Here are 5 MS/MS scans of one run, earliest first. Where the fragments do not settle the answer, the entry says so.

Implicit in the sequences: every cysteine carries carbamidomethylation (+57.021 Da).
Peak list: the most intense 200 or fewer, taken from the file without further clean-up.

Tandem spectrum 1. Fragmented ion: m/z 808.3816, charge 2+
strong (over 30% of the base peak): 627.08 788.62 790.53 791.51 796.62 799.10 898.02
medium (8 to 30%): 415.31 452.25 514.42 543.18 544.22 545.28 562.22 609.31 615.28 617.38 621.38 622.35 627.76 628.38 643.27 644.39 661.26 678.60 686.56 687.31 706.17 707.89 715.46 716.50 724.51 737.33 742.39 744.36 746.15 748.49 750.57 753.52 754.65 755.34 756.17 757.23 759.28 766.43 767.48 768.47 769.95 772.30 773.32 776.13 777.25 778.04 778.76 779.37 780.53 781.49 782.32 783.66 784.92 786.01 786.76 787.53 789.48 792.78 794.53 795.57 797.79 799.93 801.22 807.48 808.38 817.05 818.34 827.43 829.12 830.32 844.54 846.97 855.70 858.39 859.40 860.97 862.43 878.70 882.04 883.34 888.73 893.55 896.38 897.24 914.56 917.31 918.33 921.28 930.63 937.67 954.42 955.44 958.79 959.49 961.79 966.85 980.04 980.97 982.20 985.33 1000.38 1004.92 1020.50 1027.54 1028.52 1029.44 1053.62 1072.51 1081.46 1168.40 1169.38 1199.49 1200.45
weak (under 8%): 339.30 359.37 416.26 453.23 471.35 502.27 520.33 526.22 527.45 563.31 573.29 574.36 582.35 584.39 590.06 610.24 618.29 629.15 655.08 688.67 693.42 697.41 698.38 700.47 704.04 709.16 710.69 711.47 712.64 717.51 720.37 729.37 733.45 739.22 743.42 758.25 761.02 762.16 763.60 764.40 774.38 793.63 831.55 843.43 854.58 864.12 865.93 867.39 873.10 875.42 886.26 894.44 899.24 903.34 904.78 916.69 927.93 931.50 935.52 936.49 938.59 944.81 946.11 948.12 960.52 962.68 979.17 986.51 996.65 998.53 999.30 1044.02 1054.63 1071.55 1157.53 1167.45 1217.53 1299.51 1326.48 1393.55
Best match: no reliable match

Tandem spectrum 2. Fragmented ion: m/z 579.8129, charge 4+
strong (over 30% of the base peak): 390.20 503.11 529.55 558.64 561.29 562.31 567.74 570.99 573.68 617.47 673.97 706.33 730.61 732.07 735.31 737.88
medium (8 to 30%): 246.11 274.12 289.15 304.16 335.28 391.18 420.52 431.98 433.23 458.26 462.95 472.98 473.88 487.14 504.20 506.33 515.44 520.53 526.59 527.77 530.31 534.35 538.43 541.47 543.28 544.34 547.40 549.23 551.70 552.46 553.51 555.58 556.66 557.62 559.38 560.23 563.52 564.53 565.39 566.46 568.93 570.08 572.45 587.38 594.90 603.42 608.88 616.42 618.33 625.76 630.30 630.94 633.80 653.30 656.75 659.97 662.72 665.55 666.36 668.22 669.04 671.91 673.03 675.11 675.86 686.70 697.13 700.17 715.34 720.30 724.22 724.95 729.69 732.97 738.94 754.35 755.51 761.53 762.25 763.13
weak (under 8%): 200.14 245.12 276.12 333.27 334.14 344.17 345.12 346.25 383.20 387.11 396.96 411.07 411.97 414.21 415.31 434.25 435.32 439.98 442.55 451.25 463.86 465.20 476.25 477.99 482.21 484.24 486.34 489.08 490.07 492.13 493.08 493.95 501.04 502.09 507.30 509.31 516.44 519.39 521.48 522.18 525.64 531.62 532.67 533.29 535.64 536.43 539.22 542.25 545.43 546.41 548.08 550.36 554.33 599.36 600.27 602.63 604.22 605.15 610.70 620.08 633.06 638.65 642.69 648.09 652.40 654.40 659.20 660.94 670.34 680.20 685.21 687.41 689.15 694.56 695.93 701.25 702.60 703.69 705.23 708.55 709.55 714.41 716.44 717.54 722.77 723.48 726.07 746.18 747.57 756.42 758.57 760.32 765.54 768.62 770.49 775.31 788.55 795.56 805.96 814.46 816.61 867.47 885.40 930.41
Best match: LSLQDKGTTLALAHITPHDER
Reliability: fairly high
Not ruled out: none
Peak labels:
m/z 304.16: y2 +ER
m/z 653.30: y5 +PHD
m/z 754.35: y6 +T
m/z 867.47: y7 +I
m/z 594.90: y10^2 +LAH
m/z 630.30: y11^2 +A
m/z 737.88: y13^2 +TL
m/z 706.33: y19^3
m/z 735.31: y20^3 +S
m/z 529.55: b10^2

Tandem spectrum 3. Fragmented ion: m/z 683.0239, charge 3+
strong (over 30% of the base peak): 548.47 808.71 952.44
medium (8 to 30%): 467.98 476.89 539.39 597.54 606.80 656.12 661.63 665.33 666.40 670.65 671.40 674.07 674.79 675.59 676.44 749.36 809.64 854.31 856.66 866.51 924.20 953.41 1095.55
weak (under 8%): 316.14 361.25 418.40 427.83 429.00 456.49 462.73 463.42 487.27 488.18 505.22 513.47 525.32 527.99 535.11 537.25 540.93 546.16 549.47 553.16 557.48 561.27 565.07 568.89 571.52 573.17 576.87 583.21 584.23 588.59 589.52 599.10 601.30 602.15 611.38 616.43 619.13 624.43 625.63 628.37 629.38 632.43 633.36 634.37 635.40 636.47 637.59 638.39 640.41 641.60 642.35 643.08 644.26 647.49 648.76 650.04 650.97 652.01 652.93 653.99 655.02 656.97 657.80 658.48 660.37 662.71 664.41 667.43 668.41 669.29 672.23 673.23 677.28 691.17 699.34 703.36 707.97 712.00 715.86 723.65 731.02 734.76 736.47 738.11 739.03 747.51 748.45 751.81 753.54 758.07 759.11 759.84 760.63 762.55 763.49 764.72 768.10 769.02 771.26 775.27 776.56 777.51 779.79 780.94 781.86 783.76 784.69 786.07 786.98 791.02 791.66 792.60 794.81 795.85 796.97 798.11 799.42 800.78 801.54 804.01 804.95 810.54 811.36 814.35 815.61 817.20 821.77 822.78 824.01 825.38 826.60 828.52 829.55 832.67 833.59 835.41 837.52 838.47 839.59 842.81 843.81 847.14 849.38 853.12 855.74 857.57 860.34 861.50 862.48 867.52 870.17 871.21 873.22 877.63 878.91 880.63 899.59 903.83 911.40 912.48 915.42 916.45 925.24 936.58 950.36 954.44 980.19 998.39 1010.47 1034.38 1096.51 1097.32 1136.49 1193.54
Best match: SLDLGRGPGVPSGPEDPLQR
Reliability: fairly high
Not ruled out: none
Peak labels:
m/z 628.37: y5
m/z 854.31: y7 +PE
m/z 911.40: y8 +G
m/z 1095.55: y10 +PS
m/z 548.47: y10^2
m/z 674.79: y13^2 +PGV
m/z 866.51: y17^2
m/z 924.20: y18^2 +D
m/z 316.14: b3 +SLD
m/z 642.35: b6 +LGR
m/z 699.34: b7 +G
m/z 952.44: b10 +PGV
m/z 476.89: b10^2
m/z 1136.49: b12 +PS
m/z 1193.54: b13 +G
m/z 597.54: b13^2
m/z 539.39: y10-H2O^2
m/z 671.40: a7
m/z 912.48: y8 13C
m/z 953.41: b10 13C
m/z 1096.51: y10 13C

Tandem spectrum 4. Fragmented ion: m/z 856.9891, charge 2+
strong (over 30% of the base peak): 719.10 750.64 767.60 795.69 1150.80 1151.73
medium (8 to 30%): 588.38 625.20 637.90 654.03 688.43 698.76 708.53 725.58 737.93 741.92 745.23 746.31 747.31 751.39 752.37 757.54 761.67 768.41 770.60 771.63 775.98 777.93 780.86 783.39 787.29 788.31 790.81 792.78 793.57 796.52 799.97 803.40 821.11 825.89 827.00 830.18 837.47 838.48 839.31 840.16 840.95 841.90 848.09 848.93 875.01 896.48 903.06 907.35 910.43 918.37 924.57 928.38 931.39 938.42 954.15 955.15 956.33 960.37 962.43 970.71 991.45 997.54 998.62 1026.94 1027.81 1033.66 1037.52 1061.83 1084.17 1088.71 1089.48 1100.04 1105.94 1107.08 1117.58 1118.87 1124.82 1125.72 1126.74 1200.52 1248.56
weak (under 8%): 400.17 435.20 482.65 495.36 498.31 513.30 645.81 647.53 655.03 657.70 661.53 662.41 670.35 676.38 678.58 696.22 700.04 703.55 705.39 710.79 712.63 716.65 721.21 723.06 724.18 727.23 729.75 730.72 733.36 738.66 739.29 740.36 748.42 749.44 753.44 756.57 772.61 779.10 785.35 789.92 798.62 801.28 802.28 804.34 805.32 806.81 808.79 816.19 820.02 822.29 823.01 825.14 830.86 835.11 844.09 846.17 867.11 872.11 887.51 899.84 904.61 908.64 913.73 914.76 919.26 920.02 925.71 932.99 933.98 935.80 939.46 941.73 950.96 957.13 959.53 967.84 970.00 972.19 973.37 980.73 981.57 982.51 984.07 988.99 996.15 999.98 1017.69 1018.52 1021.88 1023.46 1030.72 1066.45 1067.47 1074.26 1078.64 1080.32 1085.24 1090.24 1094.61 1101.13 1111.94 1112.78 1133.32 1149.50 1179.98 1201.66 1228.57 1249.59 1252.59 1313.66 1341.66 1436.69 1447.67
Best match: NVWIYLEGPGVIKPK
Reliability: fairly high
Not ruled out: none
Peak labels:
m/z 795.69: y8
m/z 924.57: y9 +E
m/z 1037.52: y10 +L
m/z 750.64: y13^2 +WIY
m/z 400.17: b3 +NVW
m/z 513.30: b4 +I
m/z 676.38: b5 +Y
m/z 918.37: b7 +LE
m/z 1228.57: b11
m/z 1341.66: b12 +I
m/z 495.36: b4-H2O
m/z 848.09: precursor-H2O^2
m/z 796.52: y8 13C
m/z 919.26: b7 13C
m/z 925.71: y9 13C

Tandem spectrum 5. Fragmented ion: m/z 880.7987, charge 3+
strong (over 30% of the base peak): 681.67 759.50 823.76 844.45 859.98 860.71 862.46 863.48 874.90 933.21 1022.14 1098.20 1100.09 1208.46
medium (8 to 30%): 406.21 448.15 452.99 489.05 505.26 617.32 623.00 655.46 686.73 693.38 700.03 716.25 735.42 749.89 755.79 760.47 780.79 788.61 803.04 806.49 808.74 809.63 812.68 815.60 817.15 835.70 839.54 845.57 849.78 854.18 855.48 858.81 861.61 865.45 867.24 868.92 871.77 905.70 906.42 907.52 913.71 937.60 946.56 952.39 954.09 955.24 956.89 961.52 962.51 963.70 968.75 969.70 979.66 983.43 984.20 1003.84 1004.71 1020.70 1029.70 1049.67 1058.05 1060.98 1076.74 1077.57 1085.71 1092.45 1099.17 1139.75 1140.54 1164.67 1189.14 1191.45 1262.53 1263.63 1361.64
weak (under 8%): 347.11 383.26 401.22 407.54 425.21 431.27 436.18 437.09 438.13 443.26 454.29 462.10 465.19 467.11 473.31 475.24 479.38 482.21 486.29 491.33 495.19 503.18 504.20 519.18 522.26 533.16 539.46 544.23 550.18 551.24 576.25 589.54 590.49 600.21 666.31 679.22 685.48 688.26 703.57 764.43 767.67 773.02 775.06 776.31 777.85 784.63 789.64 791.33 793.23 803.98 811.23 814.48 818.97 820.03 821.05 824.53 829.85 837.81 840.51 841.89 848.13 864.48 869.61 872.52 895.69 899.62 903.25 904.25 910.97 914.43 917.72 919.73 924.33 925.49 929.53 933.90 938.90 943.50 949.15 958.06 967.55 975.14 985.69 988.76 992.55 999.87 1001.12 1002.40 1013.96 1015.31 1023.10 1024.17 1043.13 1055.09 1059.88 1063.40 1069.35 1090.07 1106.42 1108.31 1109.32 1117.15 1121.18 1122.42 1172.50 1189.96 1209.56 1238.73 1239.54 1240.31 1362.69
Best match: QPSSAYAAFLSRPPSTWLTAYVVK
Reliability: high
Not ruled out: none
Peak labels:
m/z 979.66: y8
m/z 1361.64: y12
m/z 681.67: y12^2
m/z 759.50: y13^2 +R
m/z 803.04: y14^2 +S
m/z 859.98: y15^2 +L
m/z 933.21: y16^2 +F
m/z 968.75: y17^2 +A
m/z 1085.71: y19^2 +YA
m/z 1164.67: y21^2 +SA
m/z 1208.46: y22^2 +S
m/z 776.31: b8
m/z 961.52: y8-H2O
m/z 906.42: b9-NH3
m/z 874.90: precursor-H2O^3
m/z 962.51: y8-H2O 13C
m/z 1362.69: y12 13C

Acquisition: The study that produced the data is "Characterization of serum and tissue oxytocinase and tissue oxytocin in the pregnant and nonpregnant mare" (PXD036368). Sampled organism(s): Equus caballus. The proteins had been digested by trypsin. Analysis was carried out on Orbitrap Fusion. Fragment masses are of low resolution, good to about 0.5 m/z.